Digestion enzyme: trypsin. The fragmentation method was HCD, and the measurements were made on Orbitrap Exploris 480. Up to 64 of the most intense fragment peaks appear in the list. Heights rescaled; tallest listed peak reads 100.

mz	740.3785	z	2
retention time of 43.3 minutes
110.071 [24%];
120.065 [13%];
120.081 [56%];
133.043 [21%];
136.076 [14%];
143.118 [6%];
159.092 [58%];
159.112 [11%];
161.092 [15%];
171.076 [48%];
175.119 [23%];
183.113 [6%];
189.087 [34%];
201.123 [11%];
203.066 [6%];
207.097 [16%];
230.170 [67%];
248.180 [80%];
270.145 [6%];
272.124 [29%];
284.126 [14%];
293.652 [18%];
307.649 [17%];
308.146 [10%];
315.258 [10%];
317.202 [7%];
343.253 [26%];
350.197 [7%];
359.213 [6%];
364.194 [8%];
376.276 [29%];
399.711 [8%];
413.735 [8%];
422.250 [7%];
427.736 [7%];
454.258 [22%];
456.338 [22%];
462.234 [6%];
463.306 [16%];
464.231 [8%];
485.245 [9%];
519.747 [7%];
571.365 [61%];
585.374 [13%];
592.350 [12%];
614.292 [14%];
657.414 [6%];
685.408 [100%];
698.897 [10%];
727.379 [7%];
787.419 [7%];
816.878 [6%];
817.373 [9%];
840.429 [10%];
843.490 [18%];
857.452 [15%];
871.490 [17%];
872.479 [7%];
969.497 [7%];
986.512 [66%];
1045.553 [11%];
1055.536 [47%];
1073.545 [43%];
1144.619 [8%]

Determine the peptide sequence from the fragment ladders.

The 2+ precursor at m/z 740.3785 corresponds to a neutral mass of 1478.742 Da.

Starting from water plus a proton (19.018), the y series reads from the C-terminus:
y1 120.065: +101.047 = T
y2 207.097: +87.032 = S
y3 308.146: +101.049 = T
Subtract the last y ion from the whole peptide (MH+): 1171.60 = an unread stretch

b-ion series, N-terminus onward, starting at 1.007 (a proton):
b1 343.253: +342.246 = L/I with the terminal +229.16
b2 456.338: +113.085 = L/I
b3 571.365: +115.027 = D
b4 685.408: +114.043 = N
b5 871.490: +186.082 = W
b6 986.512: +115.022 = D
b7 1073.545: +87.033 = S

From b 1073.545, y 308.146 and the neutral mass: 99.07 = V

Spectrum assigned to (+229.16)-LLDNWDSVTST (calc. 1478.746 Da). Note that the steps do not separate L from I.

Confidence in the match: confident
Interpreted peaks:
y1 120.065
y2 207.097
y3 308.146
b1 343.253
b2 456.338
b3 571.365
b4 685.408
b5 871.490
b6 986.512
b7 1073.545
y2-18 189.087
b7-18 1055.536
a1 315.258
a4 657.414
a5 843.490
a7 1045.553
internal-VT-18 183.113
internal-VT 201.123
internal-DS 203.066
immonium W 159.092
cleaved tag 230.170